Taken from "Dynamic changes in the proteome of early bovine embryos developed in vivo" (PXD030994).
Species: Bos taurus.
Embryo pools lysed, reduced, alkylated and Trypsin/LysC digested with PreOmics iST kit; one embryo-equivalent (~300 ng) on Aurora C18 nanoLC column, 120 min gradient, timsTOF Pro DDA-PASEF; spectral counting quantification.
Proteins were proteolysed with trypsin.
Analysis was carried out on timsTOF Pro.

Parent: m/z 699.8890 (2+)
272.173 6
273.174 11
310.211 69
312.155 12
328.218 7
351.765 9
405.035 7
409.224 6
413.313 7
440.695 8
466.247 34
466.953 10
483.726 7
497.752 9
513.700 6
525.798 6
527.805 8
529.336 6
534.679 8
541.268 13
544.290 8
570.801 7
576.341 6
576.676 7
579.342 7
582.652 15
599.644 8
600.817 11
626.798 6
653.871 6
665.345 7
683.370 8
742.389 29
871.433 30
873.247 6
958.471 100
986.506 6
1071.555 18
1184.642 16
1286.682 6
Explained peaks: 272.173 y2; 409.224 y3; 466.247 y4; 579.342 y5; 742.389 y6; 871.433 y7; 958.471 y8; 1071.555 y9; 1184.642 y10; 328.218 b3; 310.211 b3-H2O
Proposed peptide: ITLISEYLGHPR
Confidence: very strong
Precursor mass error: -2.3 ppm | Cleavages seen: 9 of 11 | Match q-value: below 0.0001 | Protein: Low-density lipoprotein receptor-related protein 2 (LRP2, F1N6H1) | Taxon: Bos taurus | Neutral mass: 1397.763 Da | Order not fixed by the main ion series: I1-T2, P11-R12